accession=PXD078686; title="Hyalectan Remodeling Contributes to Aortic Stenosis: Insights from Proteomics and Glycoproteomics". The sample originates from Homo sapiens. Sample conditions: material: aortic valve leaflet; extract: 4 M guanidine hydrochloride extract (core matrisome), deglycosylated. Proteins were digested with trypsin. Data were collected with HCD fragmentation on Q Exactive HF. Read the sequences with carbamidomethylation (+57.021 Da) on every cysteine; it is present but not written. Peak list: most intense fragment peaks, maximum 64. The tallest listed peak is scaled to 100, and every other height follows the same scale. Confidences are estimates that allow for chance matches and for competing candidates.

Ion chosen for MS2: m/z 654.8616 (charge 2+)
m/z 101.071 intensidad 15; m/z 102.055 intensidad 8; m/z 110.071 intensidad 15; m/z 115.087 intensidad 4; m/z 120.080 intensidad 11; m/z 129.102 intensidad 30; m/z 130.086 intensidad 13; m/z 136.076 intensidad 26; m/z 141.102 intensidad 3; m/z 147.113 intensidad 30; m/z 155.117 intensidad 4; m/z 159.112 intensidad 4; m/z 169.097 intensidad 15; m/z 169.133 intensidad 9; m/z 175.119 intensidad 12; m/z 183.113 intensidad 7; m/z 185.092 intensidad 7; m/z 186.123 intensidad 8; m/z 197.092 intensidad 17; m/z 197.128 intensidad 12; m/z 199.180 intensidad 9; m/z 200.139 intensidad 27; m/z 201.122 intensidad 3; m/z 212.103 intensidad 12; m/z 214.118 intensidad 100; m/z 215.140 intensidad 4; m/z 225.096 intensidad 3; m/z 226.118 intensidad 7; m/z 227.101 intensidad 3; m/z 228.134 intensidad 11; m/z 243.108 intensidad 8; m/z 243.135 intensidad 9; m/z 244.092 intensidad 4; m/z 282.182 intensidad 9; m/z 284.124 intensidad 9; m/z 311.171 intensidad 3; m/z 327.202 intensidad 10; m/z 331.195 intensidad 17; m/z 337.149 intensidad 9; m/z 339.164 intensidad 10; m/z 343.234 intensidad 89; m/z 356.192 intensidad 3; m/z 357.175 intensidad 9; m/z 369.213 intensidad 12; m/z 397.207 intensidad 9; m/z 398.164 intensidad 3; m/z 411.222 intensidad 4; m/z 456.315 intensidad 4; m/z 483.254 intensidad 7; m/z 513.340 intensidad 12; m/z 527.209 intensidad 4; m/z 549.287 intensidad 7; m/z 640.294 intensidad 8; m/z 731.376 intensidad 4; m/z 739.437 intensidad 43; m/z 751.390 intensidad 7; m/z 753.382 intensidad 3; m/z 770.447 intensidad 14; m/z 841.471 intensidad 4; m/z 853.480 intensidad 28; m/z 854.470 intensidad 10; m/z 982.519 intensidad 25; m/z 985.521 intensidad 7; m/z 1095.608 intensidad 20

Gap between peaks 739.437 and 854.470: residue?
Here the gap is 115.033, a match for aspartate (D) with its residue mass of 115.027.

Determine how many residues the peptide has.
Its length is 12 residues.

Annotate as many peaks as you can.
147.113 y1, 331.195 y3, 739.437 y7, 854.470 y8, 982.519 y9, 228.134 b2, 327.202 b3, 129.102 y1-H2O, 130.086 y1-NH3, 483.254 y9-NH3++, 200.139 a2, 357.175 internal-QDL, 101.071 imm(Q)

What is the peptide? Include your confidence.
NIVQDLPPTPSK
Certainty: 98%

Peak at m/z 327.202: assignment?
It is b3 at m/z 327.202: the first 3 residues (NIV), charge 1+.

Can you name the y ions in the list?
y1, y3, y7, y8 and y9.

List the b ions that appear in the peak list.
b2 and b3.

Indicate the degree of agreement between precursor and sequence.
The computed m/z is 654.8615; the error is therefore +0.1 ppm.